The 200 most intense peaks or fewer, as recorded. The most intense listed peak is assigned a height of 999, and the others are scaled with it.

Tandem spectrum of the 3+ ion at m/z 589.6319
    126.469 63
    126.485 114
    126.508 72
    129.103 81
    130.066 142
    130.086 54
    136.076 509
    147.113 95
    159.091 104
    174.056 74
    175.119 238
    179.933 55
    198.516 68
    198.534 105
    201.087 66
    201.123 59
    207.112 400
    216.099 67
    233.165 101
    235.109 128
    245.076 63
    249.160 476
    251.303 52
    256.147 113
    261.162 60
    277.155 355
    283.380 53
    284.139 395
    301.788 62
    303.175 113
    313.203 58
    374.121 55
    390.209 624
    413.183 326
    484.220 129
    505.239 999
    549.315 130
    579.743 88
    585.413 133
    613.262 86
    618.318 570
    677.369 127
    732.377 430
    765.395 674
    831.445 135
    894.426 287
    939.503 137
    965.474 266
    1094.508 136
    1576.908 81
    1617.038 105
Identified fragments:
y1: 175.119
y2: 303.175
y3: 390.209
y4: 505.239
y5: 618.318
y6: 765.395
y7: 894.426
y8: 965.474
y9: 1094.508
b2: 277.155
a2: 249.160
internal-EA: 201.087
internal-SQ: 216.099
internal-FI-CO: 233.165
internal-PW-CO: 256.147
internal-FI: 261.162
internal-PW: 284.139
internal-PWE: 413.183
internal-PWEA: 484.220
internal-PWEAE: 613.262
Imm-Y: 136.076
Imm-W: 159.091
Leading candidate: YIIPWEAEFIDSQR
ID confidence: firm, 99%
Could also be: -
Mods: none
Calculated mass: 1765.8675 Da
Precursor mass error: +3.6 ppm
Matched intensity: 68%
Bond coverage: 10 of 13
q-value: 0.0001
Neutral mass: 1765.874 Da

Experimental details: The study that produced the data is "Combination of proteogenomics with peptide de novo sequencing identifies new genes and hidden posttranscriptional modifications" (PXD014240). The sample was taken from Sordaria macrospora. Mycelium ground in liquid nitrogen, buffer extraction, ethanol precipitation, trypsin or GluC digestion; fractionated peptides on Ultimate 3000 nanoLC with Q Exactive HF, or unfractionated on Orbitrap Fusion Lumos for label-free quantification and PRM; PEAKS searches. The proteins had been digested by trypsin.